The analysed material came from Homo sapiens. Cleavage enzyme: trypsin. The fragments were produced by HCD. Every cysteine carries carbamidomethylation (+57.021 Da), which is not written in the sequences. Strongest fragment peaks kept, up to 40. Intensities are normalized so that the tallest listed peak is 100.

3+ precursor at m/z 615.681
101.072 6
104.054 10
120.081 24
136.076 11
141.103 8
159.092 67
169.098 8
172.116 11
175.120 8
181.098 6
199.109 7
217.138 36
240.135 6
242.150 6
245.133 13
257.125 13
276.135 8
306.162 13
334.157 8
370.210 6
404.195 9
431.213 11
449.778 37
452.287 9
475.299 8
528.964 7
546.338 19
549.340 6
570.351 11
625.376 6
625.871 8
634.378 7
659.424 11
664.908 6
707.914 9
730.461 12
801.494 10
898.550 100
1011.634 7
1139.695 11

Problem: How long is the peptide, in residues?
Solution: Residues: 17.

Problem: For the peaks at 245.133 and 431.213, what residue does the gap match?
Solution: The distance between the peaks is 186.080, which fits the residue mass of tryptophan (W), 186.079.

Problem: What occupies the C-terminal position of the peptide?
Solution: Arginine [R].

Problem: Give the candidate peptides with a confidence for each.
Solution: MLWFQGAIPAAIATAKR (firm)

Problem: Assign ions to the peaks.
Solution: 101.072 is imm Q; 104.054 is imm M; 120.081 is imm F; 141.103 is int PA-28; 159.092 is imm W; 169.098 is int PA; 175.120 is y1; 217.138 is a2; 240.135 is int PAA; 242.150 is int GAI; 245.133 is b2; 257.125 is int QGA; 276.135 is int FQ; 306.162 is int WF-28; 334.157 is int WF; 370.210 is int QGAI; 404.195 is int FQGA; 431.213 is b3; 449.778 is y9(2+); 475.299 is y4; 546.338 is y5; 570.351 is y12(2+); 625.376 is y13-18(2+); 625.871 is y13-17(2+); 634.378 is y13(2+); 659.424 is y6; 707.914 is y14(2+); 730.461 is y7; 801.494 is y8; 898.550 is y9; 1011.634 is y10; 1139.695 is y12

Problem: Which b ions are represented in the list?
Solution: b2 and b3.